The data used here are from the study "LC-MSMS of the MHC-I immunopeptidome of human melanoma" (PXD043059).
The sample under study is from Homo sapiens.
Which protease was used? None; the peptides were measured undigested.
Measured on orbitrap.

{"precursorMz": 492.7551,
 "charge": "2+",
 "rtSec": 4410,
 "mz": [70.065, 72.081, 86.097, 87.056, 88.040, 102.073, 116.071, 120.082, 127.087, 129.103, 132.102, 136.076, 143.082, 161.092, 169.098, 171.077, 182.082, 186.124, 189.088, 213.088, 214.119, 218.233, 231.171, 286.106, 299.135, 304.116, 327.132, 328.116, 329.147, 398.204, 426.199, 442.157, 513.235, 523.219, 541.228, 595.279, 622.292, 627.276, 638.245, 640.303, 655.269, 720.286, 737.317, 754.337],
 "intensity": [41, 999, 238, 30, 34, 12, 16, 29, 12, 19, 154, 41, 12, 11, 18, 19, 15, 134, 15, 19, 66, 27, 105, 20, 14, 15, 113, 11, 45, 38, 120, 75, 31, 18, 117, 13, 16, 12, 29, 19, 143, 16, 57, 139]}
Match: NVDPDNVVL (99%)
PTMs: none; Molecular formula: C42H69N11O16; Monoisotopic mass: 983.4924 Da; Share of listed intensity explained: 89%; Bond coverage: 7 of 8; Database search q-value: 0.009; Protein: Growth arrest and DNA damage-inducible protein GADD45 alpha (GADD45A, P24522); Taxon: Homo sapiens; Measured neutral mass: 983.496 Da; Residues whose order the peaks leave open: N1-V2
Assigned peaks: y1 132.10; y2 231.17; b2 214.12; b3 329.15; b4 426.20; b5 541.23; b6 655.27; b7 754.34; b5-H2O 523.22; b6-NH3 638.25; b7-NH3 737.32; a1 87.06; a2 186.12; a4 398.20; a5 513.24; a6 627.28; int. DP 213.09; int. PDN 327.13; int. DPD 328.12; int. DPDN 442.16; Imm-P 70.07; Imm-V 72.08; Imm-L/I 86.10; Imm-D 88.04